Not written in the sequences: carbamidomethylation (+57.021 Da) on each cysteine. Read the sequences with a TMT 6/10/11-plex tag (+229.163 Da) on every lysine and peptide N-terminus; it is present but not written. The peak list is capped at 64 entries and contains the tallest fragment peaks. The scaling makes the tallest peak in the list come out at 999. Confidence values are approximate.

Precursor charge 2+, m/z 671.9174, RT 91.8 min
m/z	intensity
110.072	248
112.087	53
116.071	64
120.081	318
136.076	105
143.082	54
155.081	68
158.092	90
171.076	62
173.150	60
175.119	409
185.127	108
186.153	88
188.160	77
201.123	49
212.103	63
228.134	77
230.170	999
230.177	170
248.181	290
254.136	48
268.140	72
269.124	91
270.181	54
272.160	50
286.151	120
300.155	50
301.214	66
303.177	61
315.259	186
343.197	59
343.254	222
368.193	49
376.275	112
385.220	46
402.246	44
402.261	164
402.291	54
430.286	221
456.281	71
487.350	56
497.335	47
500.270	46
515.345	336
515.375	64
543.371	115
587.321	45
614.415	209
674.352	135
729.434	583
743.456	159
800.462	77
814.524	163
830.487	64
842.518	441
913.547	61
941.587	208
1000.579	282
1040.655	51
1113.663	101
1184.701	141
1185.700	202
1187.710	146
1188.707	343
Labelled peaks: imm(R-17) = 112.087; y1-17 = 158.092; y1 = 175.119; tag ion = 230.170; internal-GIV = 270.181; y2-17 = 286.151; internal-LEG = 300.155; y2 = 303.177; a1 = 315.259; b1 = 343.254; y3-17 = 385.220; y3 = 402.246; a2 = 402.291; b2 = 430.286; a3 = 515.375; b3 = 543.371; b5 = 729.434; y7 = 800.462; a6 = 814.524; b6 = 842.518; y8 = 913.547; b7 = 941.587; y9 = 1000.579; b8 = 1040.655
Sequence: LSLEGIVVQR
How sure: 0.99
Calculated monoisotopic mass: 1341.8183 Da
From protein: General transcription factor IIF subunit 2 (GTF2F2, P13984)
Residues: 104-113
Order taken from the database: E4-G5

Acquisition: Derived from Homo sapiens. Recorded for this sample: run type: fraction series; material: cells; fraction: 6. The digestion used trypsin. These are HCD spectra acquired on Q Exactive HF.